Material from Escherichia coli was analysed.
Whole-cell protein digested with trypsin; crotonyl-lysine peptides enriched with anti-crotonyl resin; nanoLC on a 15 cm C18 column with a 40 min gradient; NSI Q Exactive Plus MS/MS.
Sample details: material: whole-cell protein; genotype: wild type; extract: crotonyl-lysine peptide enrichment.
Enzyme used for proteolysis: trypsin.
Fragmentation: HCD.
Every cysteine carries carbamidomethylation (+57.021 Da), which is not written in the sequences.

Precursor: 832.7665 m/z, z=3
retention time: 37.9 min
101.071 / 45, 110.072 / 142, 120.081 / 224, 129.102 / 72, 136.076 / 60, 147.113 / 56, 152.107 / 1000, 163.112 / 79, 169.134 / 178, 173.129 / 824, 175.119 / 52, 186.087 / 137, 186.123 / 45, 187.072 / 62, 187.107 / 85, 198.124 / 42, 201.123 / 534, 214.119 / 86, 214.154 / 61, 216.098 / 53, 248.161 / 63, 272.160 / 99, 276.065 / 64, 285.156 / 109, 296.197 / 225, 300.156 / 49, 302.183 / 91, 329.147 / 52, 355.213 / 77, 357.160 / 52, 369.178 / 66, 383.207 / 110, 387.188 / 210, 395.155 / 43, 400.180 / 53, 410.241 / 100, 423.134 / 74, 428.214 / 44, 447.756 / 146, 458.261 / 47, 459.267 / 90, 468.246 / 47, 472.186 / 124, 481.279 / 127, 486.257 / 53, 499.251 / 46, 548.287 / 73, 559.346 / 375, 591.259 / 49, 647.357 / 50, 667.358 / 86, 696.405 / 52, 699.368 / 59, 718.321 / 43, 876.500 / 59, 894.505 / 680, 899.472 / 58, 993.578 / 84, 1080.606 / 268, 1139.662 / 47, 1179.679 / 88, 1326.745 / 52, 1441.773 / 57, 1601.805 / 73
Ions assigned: y1 +K 147.113, y2 +T 248.161, y5 +PTI 559.346, y6 +H 696.405, y8 +PT 894.505, y8(2+) 447.756, y9 +V 993.578, y10 +S 1080.606, y11 +V 1179.679, y12 +F 1326.745, y13 +D 1441.773, y14 +C 1601.805, y15(2+) +K(cr) 899.472, b2 +SL 201.123, b3 +A 272.160, b4 +D 387.188, b5 +V 486.257, b7 +NV 699.368, y1-H2O 129.102, y8-H2O 876.500, b4-H2O 369.178, b5-H2O 468.246, a2 173.129, a5 458.261, int VN-CO 186.123, int AD 187.072, int VS 187.107, int VN 214.119, int CD 276.065, int VK(cr) 296.197, int LAD 300.156, int DVN 329.147, int K(cr)C 357.160, int NVK(cr) 410.241, int CDF 423.134, int DVNV 428.214, int K(cr)CD 472.186, int PTHPTI 647.357, imm H 110.072, imm F 120.081
Suggested sequence: SLADVNVK(cr)CDFVSVPTHPTITK
Probability correct: 0.99
Modified residues: crotonylation on K8 | Formula: C111H178N28O35S | Theoretical neutral mass: 2495.2730 Da | Precursor mass error: +1.9 ppm | Backbone bonds with an ion: 16 of 21 | Measured neutral mass: 2495.278 Da